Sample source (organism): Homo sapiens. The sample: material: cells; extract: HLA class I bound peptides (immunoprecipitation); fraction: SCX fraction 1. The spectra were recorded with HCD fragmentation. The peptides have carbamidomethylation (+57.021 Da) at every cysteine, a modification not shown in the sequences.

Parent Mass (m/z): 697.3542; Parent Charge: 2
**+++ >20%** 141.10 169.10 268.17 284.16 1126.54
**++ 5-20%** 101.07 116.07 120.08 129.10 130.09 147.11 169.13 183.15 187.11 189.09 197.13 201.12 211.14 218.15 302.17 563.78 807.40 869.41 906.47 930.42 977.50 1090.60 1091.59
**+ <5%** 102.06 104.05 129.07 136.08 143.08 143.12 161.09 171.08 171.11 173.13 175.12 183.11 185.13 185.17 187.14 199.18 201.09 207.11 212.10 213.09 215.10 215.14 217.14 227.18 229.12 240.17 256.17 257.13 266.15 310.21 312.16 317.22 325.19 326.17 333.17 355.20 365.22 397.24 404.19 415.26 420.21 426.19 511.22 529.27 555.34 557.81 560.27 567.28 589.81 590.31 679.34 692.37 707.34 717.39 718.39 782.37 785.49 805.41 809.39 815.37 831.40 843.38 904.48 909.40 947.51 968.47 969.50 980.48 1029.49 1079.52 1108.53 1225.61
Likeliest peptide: PAVPVSFEFSDAK - firm
Formula: C65H96N14O20
Mass error: +0.9 ppm
Cleavages seen: 10 of 12
Order not fixed by the main ion series: P1-A2, F7-E8
Matched peaks: y1 = 147.11; y2 = 218.15; y3 = 333.17; y4 = 420.21; y5 = 567.28; y7 = 843.38; y8 = 930.42; y9 = 1029.49; y10 = 1126.54; y10²⁺ = 563.78; y11 = 1225.61; b2 = 169.10; b3 = 268.17; b4 = 365.22; y1-H2O = 129.10; y1-NH3 = 130.09; y2-NH3 = 201.12; y10-H2O = 1108.53; a2 = 141.10; a3 = 240.17; int(AV-CO) = 143.12; int(VP-CO) = 169.13; int(AV) = 171.11; int(VS) = 187.11; int(VP) = 197.13; int(PVS-H2O) = 266.15; int(PVS) = 284.16; int(SFEF) = 511.22; int(PVSFE) = 560.27; int(PVSFEF) = 707.34; imm E = 102.06; imm F = 120.08